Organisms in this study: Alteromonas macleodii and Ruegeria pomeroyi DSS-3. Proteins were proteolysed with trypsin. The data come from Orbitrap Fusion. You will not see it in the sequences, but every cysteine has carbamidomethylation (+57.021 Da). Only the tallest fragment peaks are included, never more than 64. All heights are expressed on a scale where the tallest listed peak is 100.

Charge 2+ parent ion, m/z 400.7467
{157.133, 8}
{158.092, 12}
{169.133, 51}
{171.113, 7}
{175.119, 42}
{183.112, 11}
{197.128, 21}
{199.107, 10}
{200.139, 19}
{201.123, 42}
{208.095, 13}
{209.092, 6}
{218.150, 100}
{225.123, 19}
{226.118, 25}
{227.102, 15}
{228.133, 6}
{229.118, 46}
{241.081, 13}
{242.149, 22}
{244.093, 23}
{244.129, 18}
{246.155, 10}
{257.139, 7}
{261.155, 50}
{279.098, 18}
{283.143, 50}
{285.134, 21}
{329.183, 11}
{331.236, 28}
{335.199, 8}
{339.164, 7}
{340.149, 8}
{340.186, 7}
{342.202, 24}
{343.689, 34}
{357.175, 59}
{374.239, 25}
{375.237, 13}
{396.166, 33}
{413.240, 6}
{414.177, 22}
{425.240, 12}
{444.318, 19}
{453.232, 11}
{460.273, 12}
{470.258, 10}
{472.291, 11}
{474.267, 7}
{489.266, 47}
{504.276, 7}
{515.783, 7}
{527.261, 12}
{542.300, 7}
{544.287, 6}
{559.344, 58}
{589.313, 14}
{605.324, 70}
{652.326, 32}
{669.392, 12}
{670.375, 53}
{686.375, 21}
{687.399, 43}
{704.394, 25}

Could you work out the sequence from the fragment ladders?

Given a precursor m/z of 400.7467 and a charge of 2+, the neutral mass equals 799.479 Da.

y ions in order from the C-terminus, measured from water plus a proton (19.018):
y2 218.150: +199.132 = a gap consistent with A + K
y3 331.236: +113.086 = L/I
y4 444.318: +113.082 = L/I
y5 559.344: +115.026 = D
y6 687.399: +128.055 = Q
Delta mass, final y ion to intact peptide (MH+): 113.09 = L/I

b ladder, starting at 1.007 for a proton, read from the N-terminus:
b2 242.149: +241.142 = a gap consistent with L/I + Q
b3 357.175: +115.026 = D
b4 470.258: +113.083 = L/I
The gap from the last b ion to the whole peptide (MH+, less water) is 312.22, which corresponds to maybe R + R

Sequence with mass gaps: LQDLL<gap 199.132>. L stands for leucine or isoleucine, which have the same mass.

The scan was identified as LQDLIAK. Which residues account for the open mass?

AK weighs 199.132, for the gap of 199.132.
Calculated mass 799.480 Da; observed 799.479 Da.

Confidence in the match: 99%
Peak identities: [(218.15, "y2"), (331.24, "y3"), (444.32, "y4"), (559.34, "y5"), (687.40, "y6"), (242.15, "b2"), (357.18, "b3"), (470.26, "b4"), (200.14, "y2-H2O"), (201.12, "y2-NH3"), (669.39, "y6-H2O"), (670.38, "y6-NH3"), (335.20, "y6-H2O²⁺"), (225.12, "b2-NH3"), (339.16, "b3-H2O"), (340.15, "b3-NH3"), (453.23, "b4-NH3"), (329.18, "a3"), (342.20, "int(DLI)"), (413.24, "int(DLIA)")]